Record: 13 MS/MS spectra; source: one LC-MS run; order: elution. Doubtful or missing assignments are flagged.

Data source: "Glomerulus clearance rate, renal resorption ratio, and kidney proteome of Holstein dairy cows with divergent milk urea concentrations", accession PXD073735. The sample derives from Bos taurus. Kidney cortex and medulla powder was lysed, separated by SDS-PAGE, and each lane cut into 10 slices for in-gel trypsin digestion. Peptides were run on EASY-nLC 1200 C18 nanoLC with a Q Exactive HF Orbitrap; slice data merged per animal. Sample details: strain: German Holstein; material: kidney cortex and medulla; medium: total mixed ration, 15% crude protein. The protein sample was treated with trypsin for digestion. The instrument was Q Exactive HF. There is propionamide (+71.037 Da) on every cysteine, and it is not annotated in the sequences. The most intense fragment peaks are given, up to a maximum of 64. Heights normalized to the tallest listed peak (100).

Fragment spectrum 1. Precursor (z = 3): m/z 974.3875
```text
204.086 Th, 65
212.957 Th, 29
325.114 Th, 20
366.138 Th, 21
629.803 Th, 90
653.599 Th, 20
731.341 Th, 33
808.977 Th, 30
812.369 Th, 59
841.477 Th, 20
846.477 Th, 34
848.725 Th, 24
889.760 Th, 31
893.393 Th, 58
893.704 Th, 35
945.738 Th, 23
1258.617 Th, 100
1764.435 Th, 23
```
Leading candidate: unknown

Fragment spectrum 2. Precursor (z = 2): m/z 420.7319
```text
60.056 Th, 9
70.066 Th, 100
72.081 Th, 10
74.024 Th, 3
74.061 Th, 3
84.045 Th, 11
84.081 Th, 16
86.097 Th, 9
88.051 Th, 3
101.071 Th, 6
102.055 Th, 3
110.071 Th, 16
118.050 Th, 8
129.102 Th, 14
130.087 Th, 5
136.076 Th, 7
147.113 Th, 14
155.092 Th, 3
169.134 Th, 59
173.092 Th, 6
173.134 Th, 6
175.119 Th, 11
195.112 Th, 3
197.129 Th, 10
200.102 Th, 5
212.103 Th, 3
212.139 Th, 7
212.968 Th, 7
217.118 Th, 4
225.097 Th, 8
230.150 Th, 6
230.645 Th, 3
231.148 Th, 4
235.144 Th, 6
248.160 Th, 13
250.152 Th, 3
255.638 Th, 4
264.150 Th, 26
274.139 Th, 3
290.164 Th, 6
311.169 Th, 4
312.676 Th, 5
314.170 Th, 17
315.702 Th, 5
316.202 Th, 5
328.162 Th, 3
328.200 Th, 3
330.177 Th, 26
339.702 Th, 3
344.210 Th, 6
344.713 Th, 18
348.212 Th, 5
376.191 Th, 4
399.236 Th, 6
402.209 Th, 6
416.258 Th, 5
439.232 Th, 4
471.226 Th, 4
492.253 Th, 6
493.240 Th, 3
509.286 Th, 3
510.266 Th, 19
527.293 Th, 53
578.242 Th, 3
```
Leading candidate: unassigned

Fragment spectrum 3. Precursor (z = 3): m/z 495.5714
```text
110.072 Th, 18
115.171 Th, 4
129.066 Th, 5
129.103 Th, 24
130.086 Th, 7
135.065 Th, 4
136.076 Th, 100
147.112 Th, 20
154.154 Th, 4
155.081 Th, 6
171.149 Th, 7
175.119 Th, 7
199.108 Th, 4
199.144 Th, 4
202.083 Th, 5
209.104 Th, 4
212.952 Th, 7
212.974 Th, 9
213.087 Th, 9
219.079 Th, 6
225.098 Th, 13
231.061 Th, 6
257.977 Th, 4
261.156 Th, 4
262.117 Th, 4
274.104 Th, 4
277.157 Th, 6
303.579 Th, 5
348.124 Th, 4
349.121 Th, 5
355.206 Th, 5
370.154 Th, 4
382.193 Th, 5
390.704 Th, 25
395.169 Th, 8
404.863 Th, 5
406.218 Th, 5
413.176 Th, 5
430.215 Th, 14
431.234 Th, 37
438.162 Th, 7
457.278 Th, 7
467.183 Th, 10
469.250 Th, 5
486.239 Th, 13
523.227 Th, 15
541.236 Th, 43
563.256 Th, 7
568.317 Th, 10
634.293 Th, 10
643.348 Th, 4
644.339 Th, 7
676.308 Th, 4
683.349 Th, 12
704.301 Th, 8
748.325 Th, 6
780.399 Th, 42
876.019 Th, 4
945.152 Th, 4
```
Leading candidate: no confident match

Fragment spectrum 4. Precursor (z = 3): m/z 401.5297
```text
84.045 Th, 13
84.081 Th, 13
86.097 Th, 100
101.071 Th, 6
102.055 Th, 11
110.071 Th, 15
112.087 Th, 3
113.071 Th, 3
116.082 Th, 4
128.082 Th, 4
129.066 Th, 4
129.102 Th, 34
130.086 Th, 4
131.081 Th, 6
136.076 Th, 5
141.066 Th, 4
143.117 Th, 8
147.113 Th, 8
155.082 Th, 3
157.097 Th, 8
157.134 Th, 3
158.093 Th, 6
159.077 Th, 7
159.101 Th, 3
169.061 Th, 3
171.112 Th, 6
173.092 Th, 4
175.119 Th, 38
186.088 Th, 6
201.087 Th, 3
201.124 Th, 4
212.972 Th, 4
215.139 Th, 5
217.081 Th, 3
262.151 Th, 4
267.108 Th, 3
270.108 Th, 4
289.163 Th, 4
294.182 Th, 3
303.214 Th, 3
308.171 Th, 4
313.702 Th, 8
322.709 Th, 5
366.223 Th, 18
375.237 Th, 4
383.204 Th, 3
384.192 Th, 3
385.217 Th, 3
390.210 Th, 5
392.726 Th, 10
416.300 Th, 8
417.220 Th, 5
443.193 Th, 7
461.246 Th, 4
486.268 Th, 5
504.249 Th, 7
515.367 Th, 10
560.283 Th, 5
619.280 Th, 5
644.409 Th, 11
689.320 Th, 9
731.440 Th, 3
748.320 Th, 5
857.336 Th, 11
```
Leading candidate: unknown

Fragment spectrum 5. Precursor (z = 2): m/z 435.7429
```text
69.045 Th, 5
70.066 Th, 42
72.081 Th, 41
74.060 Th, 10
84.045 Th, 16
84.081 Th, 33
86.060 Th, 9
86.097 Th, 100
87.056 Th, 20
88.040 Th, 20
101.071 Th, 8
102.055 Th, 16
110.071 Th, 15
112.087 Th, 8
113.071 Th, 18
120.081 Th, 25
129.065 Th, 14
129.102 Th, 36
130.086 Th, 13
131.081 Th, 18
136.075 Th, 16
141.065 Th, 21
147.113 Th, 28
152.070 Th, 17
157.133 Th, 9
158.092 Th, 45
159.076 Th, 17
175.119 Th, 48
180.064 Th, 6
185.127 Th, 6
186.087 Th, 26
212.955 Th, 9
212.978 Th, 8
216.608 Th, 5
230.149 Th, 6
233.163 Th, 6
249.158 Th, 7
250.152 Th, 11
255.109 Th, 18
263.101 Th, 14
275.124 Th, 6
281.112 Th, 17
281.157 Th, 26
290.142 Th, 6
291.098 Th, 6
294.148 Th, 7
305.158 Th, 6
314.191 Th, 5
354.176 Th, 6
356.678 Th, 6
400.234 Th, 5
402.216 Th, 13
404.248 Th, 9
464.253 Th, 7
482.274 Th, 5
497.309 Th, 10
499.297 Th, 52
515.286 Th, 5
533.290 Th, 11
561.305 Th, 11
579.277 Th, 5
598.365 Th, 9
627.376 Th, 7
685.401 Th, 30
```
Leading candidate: NASVPNLR (65%)
Fragment matches: 70.066 imm(P) | 72.081 imm(V) | 86.097 imm(L/I) | 87.056 a1 | 112.087 imm(R-NH3) | 131.081 internal AS-CO | 141.065 internal AS-H2O | 158.092 a2 | 159.076 internal AS | 175.119 y1 | 186.087 b2 | 250.152 y4++ | 255.109 b3-H2O | 354.176 b4-H2O | 482.274 y4-NH3 | 499.297 y4 | 598.365 y5 | 685.401 y6

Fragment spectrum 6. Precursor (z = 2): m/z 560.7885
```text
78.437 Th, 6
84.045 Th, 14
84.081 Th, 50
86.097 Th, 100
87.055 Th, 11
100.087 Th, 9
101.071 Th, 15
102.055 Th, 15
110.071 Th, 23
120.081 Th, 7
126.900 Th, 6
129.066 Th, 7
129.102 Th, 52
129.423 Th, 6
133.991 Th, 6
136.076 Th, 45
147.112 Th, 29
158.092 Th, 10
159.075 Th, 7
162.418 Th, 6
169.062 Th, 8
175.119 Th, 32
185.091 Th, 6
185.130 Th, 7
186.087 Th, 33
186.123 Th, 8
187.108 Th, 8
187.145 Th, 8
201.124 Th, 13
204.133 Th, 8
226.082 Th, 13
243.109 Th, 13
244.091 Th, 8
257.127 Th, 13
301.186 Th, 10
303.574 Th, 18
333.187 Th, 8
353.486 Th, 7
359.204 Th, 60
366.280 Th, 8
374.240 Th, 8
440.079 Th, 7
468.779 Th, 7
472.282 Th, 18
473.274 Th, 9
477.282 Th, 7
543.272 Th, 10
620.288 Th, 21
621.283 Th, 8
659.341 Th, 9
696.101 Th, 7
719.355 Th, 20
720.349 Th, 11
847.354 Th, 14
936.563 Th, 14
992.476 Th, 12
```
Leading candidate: none found

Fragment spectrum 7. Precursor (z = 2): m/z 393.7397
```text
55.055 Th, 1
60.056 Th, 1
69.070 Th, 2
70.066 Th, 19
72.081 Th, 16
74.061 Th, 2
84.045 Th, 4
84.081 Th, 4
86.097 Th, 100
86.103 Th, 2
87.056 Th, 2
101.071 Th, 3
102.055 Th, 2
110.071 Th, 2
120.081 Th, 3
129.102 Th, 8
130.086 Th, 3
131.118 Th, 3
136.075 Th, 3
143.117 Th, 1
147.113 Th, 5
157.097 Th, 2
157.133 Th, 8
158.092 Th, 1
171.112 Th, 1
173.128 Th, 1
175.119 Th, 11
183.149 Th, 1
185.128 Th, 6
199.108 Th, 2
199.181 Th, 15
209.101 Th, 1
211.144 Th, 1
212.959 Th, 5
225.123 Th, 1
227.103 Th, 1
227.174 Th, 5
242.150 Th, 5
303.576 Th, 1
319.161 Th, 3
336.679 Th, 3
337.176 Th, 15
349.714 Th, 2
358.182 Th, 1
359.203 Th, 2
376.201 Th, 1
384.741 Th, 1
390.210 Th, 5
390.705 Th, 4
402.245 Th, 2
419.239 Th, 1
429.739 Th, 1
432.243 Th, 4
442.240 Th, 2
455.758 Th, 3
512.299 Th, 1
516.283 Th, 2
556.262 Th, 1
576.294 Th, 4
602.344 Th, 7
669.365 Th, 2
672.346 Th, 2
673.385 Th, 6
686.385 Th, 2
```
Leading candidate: IAAVLGDK (60%)
Fragment matches: 72.081 imm(V) | 84.081 imm(K-NH3) | 86.097 imm(L/I) | 129.102 y1-H2O | 130.086 y1-NH3 | 143.117 internal AV-CO | 147.113 y1 | 157.133 a2 | 171.112 internal AV | 185.128 b2 | 242.150 internal AAV | 319.161 y3 | 432.243 y4 | 602.344 y6 | 673.385 y7

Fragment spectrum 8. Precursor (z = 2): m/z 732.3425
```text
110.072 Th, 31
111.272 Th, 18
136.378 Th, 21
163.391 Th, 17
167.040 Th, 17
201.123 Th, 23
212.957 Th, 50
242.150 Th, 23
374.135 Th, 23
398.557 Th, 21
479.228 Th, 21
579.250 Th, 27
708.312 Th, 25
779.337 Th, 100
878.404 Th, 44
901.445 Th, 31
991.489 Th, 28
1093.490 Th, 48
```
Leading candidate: AGLENTVAETECR (95%)
Mods: only the fixed ones; Calculated monoisotopic mass: 1462.6722 Da
Fragment matches: 201.123 internal TV | 242.150 b3 | 579.250 y4 | 708.312 y5 | 779.337 y6 | 878.404 y7 | 1093.490 y9

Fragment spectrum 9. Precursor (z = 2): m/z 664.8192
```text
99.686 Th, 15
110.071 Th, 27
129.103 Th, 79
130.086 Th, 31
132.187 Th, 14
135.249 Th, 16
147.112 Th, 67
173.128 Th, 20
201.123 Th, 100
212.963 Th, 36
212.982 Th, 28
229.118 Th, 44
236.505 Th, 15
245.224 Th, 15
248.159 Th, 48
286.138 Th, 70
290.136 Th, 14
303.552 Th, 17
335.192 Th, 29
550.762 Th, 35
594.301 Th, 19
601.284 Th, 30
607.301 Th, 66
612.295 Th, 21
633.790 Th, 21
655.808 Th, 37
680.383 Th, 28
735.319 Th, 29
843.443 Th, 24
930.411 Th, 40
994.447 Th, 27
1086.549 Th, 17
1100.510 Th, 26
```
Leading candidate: none found

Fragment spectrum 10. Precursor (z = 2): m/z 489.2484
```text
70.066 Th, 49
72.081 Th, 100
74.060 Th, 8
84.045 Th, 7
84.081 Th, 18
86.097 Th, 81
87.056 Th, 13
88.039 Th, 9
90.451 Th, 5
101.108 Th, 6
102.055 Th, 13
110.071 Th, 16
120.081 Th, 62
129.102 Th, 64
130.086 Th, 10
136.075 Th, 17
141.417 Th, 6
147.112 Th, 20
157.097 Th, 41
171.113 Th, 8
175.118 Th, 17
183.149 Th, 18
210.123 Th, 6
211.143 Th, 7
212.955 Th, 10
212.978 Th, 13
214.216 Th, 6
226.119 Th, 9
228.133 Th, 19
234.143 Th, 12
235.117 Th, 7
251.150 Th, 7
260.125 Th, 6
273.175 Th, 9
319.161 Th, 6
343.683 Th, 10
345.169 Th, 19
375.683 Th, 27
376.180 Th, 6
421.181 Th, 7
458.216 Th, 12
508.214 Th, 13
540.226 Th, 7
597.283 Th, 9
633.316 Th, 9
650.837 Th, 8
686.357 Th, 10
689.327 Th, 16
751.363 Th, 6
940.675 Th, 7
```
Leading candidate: no confident match

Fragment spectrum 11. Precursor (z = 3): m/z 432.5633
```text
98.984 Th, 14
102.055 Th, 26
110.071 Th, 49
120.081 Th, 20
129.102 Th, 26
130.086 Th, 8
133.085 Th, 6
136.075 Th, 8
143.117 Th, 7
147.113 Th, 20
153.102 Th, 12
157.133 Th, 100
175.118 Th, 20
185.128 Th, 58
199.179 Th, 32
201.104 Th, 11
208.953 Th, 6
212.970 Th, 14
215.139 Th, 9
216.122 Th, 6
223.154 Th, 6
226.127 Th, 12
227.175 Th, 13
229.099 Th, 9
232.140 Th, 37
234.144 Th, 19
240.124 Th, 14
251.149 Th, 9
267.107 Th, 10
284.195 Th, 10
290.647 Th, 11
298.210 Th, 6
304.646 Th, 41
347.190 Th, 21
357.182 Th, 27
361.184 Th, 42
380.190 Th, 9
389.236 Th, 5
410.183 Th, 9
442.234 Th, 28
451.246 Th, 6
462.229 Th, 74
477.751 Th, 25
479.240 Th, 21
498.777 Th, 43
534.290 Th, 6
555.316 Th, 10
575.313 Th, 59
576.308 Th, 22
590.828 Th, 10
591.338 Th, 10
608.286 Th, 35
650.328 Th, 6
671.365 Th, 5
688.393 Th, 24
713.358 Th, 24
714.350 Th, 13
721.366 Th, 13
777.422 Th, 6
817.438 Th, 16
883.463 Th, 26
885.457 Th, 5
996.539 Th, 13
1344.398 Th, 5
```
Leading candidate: not identified

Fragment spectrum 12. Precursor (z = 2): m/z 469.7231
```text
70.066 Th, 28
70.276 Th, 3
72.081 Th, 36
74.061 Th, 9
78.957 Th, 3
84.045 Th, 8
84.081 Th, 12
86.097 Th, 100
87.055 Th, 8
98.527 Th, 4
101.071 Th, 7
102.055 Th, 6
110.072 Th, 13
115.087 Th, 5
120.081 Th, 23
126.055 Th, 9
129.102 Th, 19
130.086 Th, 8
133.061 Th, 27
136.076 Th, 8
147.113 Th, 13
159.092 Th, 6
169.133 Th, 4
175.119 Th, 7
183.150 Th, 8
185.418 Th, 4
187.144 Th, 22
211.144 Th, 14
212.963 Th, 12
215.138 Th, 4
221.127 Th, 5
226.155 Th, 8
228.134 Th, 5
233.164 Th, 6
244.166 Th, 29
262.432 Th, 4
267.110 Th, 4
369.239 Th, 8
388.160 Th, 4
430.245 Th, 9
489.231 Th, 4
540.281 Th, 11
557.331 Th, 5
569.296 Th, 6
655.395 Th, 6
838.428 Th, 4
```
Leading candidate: no reliable match

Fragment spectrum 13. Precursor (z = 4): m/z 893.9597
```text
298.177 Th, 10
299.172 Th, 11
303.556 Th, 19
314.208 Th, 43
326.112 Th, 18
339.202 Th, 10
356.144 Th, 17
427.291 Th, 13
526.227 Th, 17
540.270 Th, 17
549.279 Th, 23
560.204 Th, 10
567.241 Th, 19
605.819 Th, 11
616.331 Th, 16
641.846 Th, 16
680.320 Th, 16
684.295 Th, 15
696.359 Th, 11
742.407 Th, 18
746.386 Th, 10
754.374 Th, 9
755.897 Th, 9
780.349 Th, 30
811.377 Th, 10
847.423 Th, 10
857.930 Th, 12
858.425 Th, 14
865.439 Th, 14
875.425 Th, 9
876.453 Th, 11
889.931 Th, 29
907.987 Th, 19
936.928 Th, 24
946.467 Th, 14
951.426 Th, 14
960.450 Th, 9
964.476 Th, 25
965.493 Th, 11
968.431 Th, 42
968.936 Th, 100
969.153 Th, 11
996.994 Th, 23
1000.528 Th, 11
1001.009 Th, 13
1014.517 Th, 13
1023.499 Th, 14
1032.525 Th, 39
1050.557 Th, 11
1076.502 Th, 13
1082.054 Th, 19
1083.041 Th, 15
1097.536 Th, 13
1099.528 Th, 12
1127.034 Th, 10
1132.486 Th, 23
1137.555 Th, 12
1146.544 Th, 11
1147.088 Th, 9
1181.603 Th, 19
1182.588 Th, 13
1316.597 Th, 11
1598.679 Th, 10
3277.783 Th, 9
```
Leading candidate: not identified